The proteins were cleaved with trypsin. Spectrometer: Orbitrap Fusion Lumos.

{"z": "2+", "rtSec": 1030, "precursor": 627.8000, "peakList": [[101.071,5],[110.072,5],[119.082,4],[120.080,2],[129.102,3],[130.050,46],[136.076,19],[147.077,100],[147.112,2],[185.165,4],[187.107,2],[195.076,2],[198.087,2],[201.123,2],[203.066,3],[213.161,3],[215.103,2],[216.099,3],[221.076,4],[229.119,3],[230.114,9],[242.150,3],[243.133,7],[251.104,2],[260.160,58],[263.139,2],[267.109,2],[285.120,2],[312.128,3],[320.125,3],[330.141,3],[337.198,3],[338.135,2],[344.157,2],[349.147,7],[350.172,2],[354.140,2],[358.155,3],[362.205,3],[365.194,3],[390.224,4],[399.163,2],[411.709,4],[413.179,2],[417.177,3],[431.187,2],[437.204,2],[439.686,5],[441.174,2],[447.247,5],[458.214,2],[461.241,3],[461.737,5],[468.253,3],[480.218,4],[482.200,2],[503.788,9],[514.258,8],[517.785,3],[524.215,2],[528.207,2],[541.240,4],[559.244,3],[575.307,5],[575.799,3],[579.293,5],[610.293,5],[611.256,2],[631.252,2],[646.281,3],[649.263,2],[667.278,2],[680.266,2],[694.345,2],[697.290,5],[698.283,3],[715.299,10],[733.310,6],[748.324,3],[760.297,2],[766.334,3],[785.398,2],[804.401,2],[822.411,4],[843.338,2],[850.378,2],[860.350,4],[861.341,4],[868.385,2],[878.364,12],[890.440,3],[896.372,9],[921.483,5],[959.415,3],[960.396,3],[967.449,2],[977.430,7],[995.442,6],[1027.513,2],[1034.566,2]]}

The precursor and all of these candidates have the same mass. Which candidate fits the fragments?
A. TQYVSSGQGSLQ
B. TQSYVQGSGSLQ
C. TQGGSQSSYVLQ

TQGGSQSSYVLQ (C).

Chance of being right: 99%
Ion assignments:
Imm-Q: 101.07
y1-17: 130.05
Imm-Y: 136.08
y1: 147.08
internal VL-28: 185.17
internal SQ-18: 198.09
internal VL: 213.16
internal SQ: 216.10
b2: 230.11
y2-18: 242.15
y2-17: 243.13
internal SY: 251.10
y2: 260.16
internal YV: 263.14
internal SSY-18: 320.13
internal QGGS: 330.14
internal SSY: 338.14
b4: 344.16
internal SYV: 350.17
b5-18: 413.18
b5: 431.19
internal SSYV: 437.20
b6-18: 541.24
b6: 559.24
b7: 646.28
b8-18: 715.30
b8: 733.31
a9: 868.39
b9-18: 878.36
b9: 896.37
a10: 967.45
b10-18: 977.43
b10: 995.44